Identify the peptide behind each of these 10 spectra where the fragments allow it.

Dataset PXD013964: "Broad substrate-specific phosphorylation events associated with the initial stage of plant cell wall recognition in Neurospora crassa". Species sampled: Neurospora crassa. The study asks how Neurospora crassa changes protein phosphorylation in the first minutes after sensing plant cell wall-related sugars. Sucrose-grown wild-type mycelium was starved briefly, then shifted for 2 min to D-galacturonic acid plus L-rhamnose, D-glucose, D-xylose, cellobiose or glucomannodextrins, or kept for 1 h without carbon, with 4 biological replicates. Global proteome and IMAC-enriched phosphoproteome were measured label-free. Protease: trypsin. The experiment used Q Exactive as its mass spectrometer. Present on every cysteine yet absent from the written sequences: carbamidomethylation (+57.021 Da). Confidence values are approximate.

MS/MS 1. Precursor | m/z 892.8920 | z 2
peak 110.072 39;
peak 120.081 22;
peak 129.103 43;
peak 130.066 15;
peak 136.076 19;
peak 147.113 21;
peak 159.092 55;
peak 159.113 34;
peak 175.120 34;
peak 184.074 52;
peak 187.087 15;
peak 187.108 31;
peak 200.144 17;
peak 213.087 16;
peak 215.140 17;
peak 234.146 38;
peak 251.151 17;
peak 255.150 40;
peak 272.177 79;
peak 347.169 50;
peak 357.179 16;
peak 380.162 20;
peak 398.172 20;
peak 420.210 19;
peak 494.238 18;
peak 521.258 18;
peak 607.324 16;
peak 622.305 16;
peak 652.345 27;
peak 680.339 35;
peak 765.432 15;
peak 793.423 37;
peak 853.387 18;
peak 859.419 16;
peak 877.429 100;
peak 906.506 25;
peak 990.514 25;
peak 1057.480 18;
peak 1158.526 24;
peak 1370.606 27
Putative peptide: WIDPDTGFFMLDGDR
Match confidence: good
Precursor error: -10.1 ppm; Backbone bonds with an ion: 6 of 14; Measured neutral mass: 1783.769 Da; Order not fixed by the main ion series: W1-D3, P4-D5, G7-F8, F9-D12, G13-D14
Peak annotations:
- 175.120: y1
- 347.169: y3
- 853.387: y7
- 1057.480: y9
- 1158.526: y10
- 1370.606: y12
- 494.238: b4-H2O
- 272.177: a2
- 120.081: imm F
- 159.092: imm W

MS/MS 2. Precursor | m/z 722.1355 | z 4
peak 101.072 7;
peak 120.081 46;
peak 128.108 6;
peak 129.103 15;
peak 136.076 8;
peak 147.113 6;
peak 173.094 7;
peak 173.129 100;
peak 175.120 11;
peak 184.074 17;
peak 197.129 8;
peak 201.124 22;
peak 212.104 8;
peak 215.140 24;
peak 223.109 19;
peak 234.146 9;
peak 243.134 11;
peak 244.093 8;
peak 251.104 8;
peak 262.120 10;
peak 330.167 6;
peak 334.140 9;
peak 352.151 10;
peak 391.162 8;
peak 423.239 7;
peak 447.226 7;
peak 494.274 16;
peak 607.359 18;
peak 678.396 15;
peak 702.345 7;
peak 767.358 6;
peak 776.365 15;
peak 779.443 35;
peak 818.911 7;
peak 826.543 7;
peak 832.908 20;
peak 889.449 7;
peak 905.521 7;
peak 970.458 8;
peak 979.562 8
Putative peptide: SYTLIDAAGHHPSSNLLQSITALATFR at M+1
Match confidence: good
Backbone bonds with an ion: 12 of 26; Measured neutral mass: 2884.513 Da (M+1 peak); Order not fixed by the main ion series: S1-Y2, L4-N15, S19-I20, T25-F26
Peak annotations:
- 175.120: y1
- 423.239: y3
- 494.274: y4
- 607.359: y5
- 678.396: y6
- 779.443: y7
- 979.562: y9
- 251.104: b2
- 352.151: b3
- 776.365: b15^2
- 832.908: b16^2
- 889.449: b17^2
- 334.140: b3-H2O
- 447.226: b4-H2O
- 767.358: b15-H2O^2
- 223.109: a2
- 173.094: int TA
- 173.129: int SI-CO
- 197.129: int TL-H2O
- 201.124: int SI
- 215.140: int TL
- 101.072: imm Q
- 120.081: imm F
- 136.076: imm Y

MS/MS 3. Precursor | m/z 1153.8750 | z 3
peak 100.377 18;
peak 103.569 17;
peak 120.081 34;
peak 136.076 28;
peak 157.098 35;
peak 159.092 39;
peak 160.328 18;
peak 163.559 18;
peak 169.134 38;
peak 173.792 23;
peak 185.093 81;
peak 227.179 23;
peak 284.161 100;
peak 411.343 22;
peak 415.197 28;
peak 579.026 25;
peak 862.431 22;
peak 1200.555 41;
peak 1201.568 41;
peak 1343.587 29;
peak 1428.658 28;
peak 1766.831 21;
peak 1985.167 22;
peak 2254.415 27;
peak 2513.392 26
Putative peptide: SPVMSTYLLAWAVGDFEYVEAFTDREYNGK at M+1
Match confidence: tentative
Measured neutral mass: 3458.603 Da (M+1 peak)
Peak annotations:
- 1200.555: y10
- 1428.658: y12
- 185.093: b2
- 284.161: b3
- 415.197: b4
- 157.098: a2
- 120.081: imm F
- 136.076: imm Y
- 159.092: imm W
- 1201.568: y10 iso1

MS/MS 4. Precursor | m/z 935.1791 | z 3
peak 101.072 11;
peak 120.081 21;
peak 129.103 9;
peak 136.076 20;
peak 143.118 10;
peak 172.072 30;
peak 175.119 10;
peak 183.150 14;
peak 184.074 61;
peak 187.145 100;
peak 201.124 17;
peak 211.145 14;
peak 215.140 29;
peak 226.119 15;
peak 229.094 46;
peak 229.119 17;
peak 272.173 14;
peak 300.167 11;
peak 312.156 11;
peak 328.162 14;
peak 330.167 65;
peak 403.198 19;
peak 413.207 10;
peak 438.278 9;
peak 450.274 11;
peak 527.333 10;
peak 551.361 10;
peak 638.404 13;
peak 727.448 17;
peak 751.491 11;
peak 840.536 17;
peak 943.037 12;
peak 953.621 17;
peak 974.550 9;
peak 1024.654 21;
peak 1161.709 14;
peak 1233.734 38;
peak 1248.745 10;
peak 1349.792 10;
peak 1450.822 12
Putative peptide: TIDLTTSSVVSTFTTSHALLSLAALPR at M+1
Match confidence: firm
Backbone bonds with an ion: 14 of 26; Measured neutral mass: 2802.515 Da (M+1 peak); Order not fixed by the main ion series: T1-I2, L4-V9, V10-F13, S21-L22, A23-L25
Peak annotations:
- 175.119: y1
- 272.173: y2
- 527.333: y5
- 727.448: y7
- 840.536: y8
- 953.621: y9
- 1024.654: y10
- 1161.709: y11
- 1248.745: y12
- 1349.792: y13
- 1450.822: y14
- 943.037: y18^2
- 215.140: b2
- 330.167: b3
- 312.156: b3-H2O
- 187.145: a2
- 183.150: int LP-CO
- 201.124: int LS
- 211.145: int LP
- 229.119: int ID
- 120.081: imm F

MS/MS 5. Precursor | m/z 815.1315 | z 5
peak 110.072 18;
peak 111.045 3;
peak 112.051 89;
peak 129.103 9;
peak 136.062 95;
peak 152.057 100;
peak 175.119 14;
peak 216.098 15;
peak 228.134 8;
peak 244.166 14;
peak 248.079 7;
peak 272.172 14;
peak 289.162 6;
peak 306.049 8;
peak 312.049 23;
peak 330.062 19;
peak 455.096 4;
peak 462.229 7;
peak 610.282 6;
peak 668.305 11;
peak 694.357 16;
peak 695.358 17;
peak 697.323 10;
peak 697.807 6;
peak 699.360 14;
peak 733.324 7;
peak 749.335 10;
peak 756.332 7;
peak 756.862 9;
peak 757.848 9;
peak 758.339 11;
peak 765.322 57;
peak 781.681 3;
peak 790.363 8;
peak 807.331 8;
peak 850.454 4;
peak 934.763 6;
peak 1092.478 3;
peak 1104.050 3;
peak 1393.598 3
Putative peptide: INGDNDAGS[+79.9663]ET[+79.9663]SSIHQTPHTN[+0.9840]GGINPEEDSHSSVHNR
Match confidence: speculative
Other candidates: INGDN[+0.9840]DAGS[+79.9663]ET[+79.9663]SSIHQTPHTNGGINPEEDSHSSVHNR [speculative]; INGDNDAGS[+79.9663]ETSSIHQT[+79.9663]PHTNGGINPEEDSHSSVHNR at M+1 [speculative]; INGDNDAGSETS[+79.9663]SIHQT[+79.9663]PHTNGGINPEEDSHSSVHNR at M+1 [speculative]
Measured neutral mass: 4070.621 Da
Peak annotations (best match):
- 175.119: y1
- 289.162: y2
- 699.360: y6
- 462.229: y8^2
- 1393.598: y12
- 228.134: b2
- 110.072: imm H

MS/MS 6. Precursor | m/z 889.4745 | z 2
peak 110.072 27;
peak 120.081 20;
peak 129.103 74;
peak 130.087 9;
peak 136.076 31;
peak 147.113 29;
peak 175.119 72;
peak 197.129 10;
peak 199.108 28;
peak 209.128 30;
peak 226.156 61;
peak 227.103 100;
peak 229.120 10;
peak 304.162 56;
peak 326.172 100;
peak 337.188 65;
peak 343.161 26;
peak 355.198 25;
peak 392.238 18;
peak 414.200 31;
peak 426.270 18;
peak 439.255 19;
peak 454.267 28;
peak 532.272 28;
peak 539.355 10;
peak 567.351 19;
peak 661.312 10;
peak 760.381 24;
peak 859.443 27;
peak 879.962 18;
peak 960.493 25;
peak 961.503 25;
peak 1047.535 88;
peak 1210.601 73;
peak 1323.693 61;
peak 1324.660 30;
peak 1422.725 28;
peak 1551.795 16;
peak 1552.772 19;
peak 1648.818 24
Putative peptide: KPEVLYSTVVEVEER at M+1
Match confidence: firm
Backbone bonds with an ion: 13 of 14; Measured neutral mass: 1776.934 Da (M+1 peak); Order not fixed by the main ion series: V12-E13
Peak annotations:
- 175.119: y1
- 304.162: y2
- 532.272: y4
- 661.312: y5
- 760.381: y6
- 859.443: y7
- 960.493: y8
- 1047.535: y9
- 1210.601: y10
- 1323.693: y11
- 1422.725: y12
- 1551.795: y13
- 1648.818: y14
- 226.156: b2
- 355.198: b3
- 454.267: b4
- 567.351: b5
- 209.128: b2-NH3
- 337.188: b3-H2O
- 426.270: a4
- 539.355: a5
- 879.962: parent-H2O^2
- 199.108: int PE-CO
- 227.103: int PE
- 229.120: int EV
- 326.172: int PEV
- 439.255: int PEVL
- 136.076: imm Y
- 961.503: y8 iso1

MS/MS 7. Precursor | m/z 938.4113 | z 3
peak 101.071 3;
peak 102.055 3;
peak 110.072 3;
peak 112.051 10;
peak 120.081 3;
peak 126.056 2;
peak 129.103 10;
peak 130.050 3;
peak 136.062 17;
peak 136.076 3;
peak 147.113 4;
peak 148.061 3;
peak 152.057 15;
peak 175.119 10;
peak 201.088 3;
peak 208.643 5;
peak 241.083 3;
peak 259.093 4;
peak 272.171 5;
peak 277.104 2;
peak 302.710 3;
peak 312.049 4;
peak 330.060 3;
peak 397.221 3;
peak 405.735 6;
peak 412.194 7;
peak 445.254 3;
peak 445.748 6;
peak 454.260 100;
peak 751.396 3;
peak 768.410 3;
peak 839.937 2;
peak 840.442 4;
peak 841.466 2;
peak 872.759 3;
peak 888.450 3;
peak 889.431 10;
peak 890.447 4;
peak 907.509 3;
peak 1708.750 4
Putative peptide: DRAS[+79.9663]PTSSGPQVS[+79.9663]PFDDPPPRPTSR at M+2
Match confidence: speculative
Other candidates: DRAS[+79.9663]PTSS[+79.9663]GPQVSPFDDPPPRPTSR at M+2 [speculative]; DRAS[+79.9663]PTS[+79.9663]SGPQVSPFDDPPPRPTSR at M+2 [speculative]
Measured neutral mass: 2812.212 Da (M+2 peak)
Peak annotations (best match):
- 175.119: y1
- 405.735: y7^2
- 907.509: y8
- 454.260: y8^2
- 397.221: y7-NH3^2
- 445.254: y8-H2O^2
- 445.748: y8-NH3^2
- 412.194: b4-H3PO4
- 101.071: imm Q
- 120.081: imm F

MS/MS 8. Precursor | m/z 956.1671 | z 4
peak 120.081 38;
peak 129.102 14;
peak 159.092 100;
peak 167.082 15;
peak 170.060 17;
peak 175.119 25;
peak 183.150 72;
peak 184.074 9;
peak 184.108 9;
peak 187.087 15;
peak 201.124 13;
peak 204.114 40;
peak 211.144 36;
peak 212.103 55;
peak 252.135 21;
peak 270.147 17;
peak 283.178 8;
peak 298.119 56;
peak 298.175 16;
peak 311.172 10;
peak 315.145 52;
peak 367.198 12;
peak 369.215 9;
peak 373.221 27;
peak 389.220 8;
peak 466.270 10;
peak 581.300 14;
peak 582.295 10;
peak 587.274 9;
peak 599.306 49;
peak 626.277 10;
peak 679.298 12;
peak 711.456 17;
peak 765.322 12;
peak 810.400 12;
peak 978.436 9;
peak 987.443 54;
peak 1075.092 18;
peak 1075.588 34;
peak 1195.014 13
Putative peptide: WQPLSSVDPNPIADNDPFSLGDS[+79.9663]DDEFEQGHRR at M+1
Match confidence: tentative
Measured neutral mass: 3820.639 Da (M+1 peak)
Peak annotations:
- 175.119: y1
- 587.274: y9^2
- 315.145: b2
- 679.298: y11-H3PO4^2
- 765.322: y13-H3PO4^2
- 987.443: y17-H3PO4^2
- 1195.014: y21-H3PO4^2
- 298.119: b2-NH3
- 298.175: int PLS
- 599.306: int PLSSVD
- 626.277: int PIADND
- 120.081: imm F
- 159.092: imm W

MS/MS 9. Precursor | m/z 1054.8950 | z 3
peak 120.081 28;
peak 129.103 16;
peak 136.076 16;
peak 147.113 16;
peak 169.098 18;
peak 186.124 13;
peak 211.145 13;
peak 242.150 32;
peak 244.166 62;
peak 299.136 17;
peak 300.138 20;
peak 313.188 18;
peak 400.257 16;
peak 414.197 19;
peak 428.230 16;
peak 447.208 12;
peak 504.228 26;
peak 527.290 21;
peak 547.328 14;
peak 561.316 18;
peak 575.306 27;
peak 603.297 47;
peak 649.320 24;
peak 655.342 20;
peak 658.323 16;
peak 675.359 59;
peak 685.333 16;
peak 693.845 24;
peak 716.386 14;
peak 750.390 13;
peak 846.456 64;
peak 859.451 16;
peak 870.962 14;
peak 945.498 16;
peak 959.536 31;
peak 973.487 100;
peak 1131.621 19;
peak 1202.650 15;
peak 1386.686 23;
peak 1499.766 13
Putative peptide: RAGLYNPSNPSTGAIQIAFATALPAMFGVPK at M+2
Match confidence: firm
Backbone bonds with an ion: 16 of 30; Measured neutral mass: 3161.663 Da (M+2 peak); Order not fixed by the main ion series: R1-Y5, P7-S8, P10-G13, Q16-I17, A18-F19, T21-A22, P24-M26, G28-V29
Peak annotations:
- 147.113: y1
- 244.166: y2
- 400.257: y4
- 547.328: y5
- 846.456: y8
- 959.536: y9
- 1131.621: y11
- 1202.650: y12
- 561.316: b5
- 675.359: b6
- 859.451: b8
- 973.487: b9
- 658.323: b13^2
- 1386.686: b14
- 693.845: b14^2
- 1499.766: b15
- 750.390: b15^2
- 870.962: b17^2
- 129.103: y1-H2O
- 649.320: b13-H2O^2
- 685.333: b14-NH3^2
- 945.498: a9
- 169.098: int PA
- 211.145: int LP
- 242.150: int IQ
- 299.136: int NPS
- 300.138: int PAM
- 313.188: int AIQ
- 414.197: int PSTGA
- 447.208: int PAMF
- 504.228: int PAMFG
- 603.297: int PAMFGV
- 120.081: imm F
- 136.076: imm Y

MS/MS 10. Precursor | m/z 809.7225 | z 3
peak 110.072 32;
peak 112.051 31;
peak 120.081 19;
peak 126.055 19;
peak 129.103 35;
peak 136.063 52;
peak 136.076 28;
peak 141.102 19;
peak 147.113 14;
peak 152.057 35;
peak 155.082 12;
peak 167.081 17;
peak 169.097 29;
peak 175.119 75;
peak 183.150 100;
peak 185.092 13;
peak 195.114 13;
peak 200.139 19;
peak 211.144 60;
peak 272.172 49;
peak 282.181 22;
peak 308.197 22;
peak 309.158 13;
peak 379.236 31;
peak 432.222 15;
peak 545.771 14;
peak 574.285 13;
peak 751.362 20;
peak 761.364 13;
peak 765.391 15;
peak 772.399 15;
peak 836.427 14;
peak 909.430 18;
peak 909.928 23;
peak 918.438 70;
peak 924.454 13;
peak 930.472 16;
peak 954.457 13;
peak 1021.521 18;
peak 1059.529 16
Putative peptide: LPPIAPPNHSNASTGTGTLS[+79.9663]AGER at M+2
Match confidence: tentative
Other candidates: LPPIAPPNHSNASTGTGT[+79.9663]LSAGER at M+2 [speculative]
Measured neutral mass: 2426.146 Da (M+2 peak)
Peak annotations (best match):
- 175.119: y1
- 432.222: y4
- 211.144: b2
- 308.197: b3
- 772.399: y8-H3PO4
- 930.472: y10-H3PO4
- 918.438: y19-H3PO4^2
- 183.150: a2
- 282.181: int PIA
- 309.158: int PPN
- 379.236: int PPIA
- 110.072: imm H